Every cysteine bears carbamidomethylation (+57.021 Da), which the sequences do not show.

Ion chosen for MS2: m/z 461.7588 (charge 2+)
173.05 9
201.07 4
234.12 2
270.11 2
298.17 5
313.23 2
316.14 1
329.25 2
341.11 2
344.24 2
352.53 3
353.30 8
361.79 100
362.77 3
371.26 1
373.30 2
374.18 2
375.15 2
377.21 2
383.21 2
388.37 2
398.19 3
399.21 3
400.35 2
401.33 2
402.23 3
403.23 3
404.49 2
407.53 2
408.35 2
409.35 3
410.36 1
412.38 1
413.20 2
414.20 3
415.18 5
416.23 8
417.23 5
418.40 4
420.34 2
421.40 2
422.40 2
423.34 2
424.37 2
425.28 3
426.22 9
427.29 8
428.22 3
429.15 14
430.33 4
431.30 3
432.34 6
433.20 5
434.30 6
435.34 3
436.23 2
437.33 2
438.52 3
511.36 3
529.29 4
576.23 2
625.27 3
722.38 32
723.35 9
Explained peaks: 173.05 a2, 201.07 b2, 298.17 b3, 361.79 y6^2, 374.18 y3, 511.36 y4, 625.27 y5, 722.38 y6, 723.35 y6 iso1
Match: SIPNHQVK, probable
Mods: none
Calculated mass: 921.5032 Da
Share of listed intensity explained: 48%
Cleavages seen: 4 of 7
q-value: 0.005
Order not shown by the fragments: S1-I2, Q6-K8

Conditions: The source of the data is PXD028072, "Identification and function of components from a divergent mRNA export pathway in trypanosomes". Species: Trypanosoma cruzi Dm28c. Recorded for this sample: strain: Dm28c; treatment: pull-down bait TcSub2. Proteolysis: trypsin. Tandem mass spectra were obtained on LTQ Orbitrap XL ETD. Expect fragment mass errors of up to 0.5 m/z.